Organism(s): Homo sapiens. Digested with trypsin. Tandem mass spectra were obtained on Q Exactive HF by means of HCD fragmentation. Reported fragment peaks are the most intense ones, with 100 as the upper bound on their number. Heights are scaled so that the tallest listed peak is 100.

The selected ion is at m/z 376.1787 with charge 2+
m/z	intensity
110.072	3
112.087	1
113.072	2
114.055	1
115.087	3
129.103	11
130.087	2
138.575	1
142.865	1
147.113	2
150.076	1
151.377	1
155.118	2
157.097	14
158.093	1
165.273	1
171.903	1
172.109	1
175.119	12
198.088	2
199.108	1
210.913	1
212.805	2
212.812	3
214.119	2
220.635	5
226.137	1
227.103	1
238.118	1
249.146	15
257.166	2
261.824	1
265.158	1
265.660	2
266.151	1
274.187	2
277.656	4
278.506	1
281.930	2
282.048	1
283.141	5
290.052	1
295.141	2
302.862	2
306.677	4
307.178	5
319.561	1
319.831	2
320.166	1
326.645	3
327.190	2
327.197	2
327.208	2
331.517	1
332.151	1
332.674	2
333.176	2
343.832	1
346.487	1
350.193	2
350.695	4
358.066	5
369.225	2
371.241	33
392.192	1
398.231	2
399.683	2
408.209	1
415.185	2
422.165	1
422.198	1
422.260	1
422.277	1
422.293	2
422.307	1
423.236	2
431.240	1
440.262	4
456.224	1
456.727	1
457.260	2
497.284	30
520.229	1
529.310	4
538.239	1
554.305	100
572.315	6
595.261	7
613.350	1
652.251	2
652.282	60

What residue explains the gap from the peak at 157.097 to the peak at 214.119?
They sit 57.022 apart, and that matches glycine (G) (residue mass 57.021).

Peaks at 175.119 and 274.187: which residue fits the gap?
A difference of 99.068 is observed; it matches valine (V), residue mass 99.068.

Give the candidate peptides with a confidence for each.
VGGS(+79.97)PVR 0.99

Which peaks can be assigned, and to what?
y6-H3PO4+ (554.31) | y6+ (652.28) | y3+ (371.24) | y5-H3PO4+ (497.28) | y5-H3PO4++ (249.15) | b2+ (157.10) | y1+ (175.12) | a2+ (129.10) | y5+ (595.26) | b4-H3PO4+ (283.14) | y4-H3PO4++ (220.64) | y6-H3PO4++ (277.66) | y4-H3PO4+ (440.26) | y6++ (326.65) | b3+ (214.12) | prec-H3PO4++ (327.19) | y2+ (274.19) | y4+ (538.24) | y4-H2O+ (520.23) | y1-NH3+ (158.09) | int(GGS(+79.97)) (282.05) | Imm-R-NH3 (112.09)

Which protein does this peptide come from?
Protein phosphatase 1 regulatory subunit 16A (PPP1R16A, Q96I34), residues 415 to 421.

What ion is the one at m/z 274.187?
m/z 274.187 = y2+; the last 2 residues (VR), charge 1+.

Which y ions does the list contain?
y1, y2, y3, y4, y5 and y6.

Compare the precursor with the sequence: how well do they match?
m/z calculated: 376.1786. Resulting error: +0.4 ppm.